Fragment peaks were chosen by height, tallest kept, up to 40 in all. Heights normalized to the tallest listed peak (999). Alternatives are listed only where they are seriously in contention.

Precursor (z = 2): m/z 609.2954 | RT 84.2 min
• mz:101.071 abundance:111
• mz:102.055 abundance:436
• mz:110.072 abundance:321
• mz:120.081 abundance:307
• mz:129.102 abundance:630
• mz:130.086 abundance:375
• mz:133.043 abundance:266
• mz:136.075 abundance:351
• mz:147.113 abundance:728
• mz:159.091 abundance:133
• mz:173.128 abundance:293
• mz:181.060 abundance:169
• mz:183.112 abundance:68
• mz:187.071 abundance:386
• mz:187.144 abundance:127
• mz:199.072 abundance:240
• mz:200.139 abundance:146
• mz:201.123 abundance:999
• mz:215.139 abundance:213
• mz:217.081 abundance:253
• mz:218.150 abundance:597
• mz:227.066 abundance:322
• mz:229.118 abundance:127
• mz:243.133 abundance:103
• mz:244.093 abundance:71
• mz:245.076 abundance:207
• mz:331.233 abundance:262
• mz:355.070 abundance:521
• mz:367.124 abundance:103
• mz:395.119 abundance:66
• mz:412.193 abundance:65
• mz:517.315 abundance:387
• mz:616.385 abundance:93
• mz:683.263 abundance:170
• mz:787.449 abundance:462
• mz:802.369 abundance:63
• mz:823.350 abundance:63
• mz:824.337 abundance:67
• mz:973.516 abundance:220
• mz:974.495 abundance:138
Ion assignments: 147.113 y(1) | 218.150 y(2) | 331.233 y(3) | 517.315 y(4) | 616.385 y(5) | 787.449 y(7) | 973.516 y(9) | 245.076 b(2) | 129.102 y(1)-H2O | 130.086 y(1)-NH3 | 200.139 y(2)-H2O | 201.123 y(2)-NH3 | 227.066 b(2)-H2O | 683.263 b(7)-H2O | 102.055 a(1) | 217.081 a(2) | 187.071 internal GE | 244.093 internal GEG | 159.091 immonium W
Potential peptides:
* EDGEGNVWIAK, probability 99%
Molecular formula: C53H80N14O19 | Calculated monoisotopic mass: 1216.5724 Da | Precursor error: +3.1 ppm | Matched intensity: 65% | Protein match: Tubulin--tyrosine ligase (TTL, Q8NG68) | Position in protein: 140-150 | Observed mass: 1216.576 Da

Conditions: The origin of the sample is Homo sapiens. The sample: material: colorectal tissue, microdissected cells (FFPE); clinical group: adenoma. Proteolysis was carried out with trypsin. Fragment ions were generated by HCD.